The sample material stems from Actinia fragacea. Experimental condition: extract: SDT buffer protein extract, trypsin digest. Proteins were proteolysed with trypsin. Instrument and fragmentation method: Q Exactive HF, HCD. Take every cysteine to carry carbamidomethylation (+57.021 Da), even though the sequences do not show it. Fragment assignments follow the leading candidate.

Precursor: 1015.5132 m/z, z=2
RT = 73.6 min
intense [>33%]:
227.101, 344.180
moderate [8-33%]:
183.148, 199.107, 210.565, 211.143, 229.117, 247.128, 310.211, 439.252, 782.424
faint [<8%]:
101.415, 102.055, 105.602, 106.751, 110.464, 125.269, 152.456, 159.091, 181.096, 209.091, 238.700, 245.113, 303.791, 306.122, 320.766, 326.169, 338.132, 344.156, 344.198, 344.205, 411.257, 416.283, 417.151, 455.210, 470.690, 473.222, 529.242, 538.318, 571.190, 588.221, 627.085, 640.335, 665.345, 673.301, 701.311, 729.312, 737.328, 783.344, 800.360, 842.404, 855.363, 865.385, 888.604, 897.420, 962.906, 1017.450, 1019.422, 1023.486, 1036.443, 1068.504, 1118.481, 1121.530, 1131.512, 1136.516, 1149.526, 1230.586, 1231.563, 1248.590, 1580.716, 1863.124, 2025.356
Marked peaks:
247.13 → y2
344.18 → y3
473.22 → y4
782.42 → y7
737.33 → b6
865.39 → b7
1036.44 → b9
1149.53 → b10
1248.59 → b11
229.12 → y2-H2O
326.17 → y3-H2O
455.21 → y4-H2O
1019.42 → b9-NH3
1131.51 → b10-H2O
1230.59 → b11-H2O
1231.56 → b11-NH3
1121.53 → a10
183.15 → int. PI-CO
199.11 → int. EP-CO
209.09 → int. EP-H2O
211.14 → int. PI
227.10 → int. EP
310.21 → int. IVP
417.15 → int. CQQ
439.25 → int. PIVE
665.35 → int. PIVEPE
102.06 → imm E
Peptide call: YATICQQNGIVPIVEPEV
Confidence: 90%
Modifications: only the fixed ones
Calculated mass: 2029.0190 Da
Precursor error: -3.5 ppm
Share of listed intensity explained: 74%
Backbone bonds with an ion: 8 of 17
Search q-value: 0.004
Protein: Fructose-bisphosphate aldolase (LOC116288771, A0A6P8H7K2)
Position in protein: 171-188
Observed mass: 2029.012 Da
Peptide ends: one end was not made by the enzyme
Order taken from the database: Y1-Q6, N8-G9, P12-V14, E17-V18